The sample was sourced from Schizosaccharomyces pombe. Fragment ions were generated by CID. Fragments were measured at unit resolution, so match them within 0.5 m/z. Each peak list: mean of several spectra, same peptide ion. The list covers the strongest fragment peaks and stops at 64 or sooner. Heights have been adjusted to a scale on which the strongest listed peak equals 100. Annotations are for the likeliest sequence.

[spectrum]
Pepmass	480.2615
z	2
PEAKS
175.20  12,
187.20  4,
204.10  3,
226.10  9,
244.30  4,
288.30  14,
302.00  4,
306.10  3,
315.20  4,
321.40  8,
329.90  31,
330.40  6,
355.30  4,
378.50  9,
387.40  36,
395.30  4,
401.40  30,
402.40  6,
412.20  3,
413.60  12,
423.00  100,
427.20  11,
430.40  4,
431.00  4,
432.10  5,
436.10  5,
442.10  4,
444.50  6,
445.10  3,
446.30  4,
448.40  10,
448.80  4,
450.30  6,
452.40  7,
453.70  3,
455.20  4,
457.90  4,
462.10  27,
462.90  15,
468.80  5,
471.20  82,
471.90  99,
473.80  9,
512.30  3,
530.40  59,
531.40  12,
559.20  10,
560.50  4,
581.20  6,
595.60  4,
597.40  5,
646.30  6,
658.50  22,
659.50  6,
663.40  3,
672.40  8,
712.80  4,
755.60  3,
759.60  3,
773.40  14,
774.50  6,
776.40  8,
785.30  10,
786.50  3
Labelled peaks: 175.20 y1 | 288.30 y2 | 401.40 y3 | 530.40 y4 | 658.50 y5 | 329.90 y5++ | 773.40 y6 | 387.40 y6++ | 423.00 y7++ | 187.20 b2 | 430.40 b4 | 559.20 b5 | 672.40 b6 | 512.30 y4-H2O | 755.60 y6-H2O | 378.50 y6-H2O++ | 412.20 b4-H2O | 471.20 precursor-H2O++ | 402.40 y3 iso1 | 531.40 y4 iso1 | 659.50 y5 iso1 | 774.50 y6 iso1
Assignment: DADKEIIR, probability 0.99
PTMs: none | Calculated mass: 958.5084 Da | Bonds covered: 7 of 7 | Taxon: Schizosaccharomyces pombe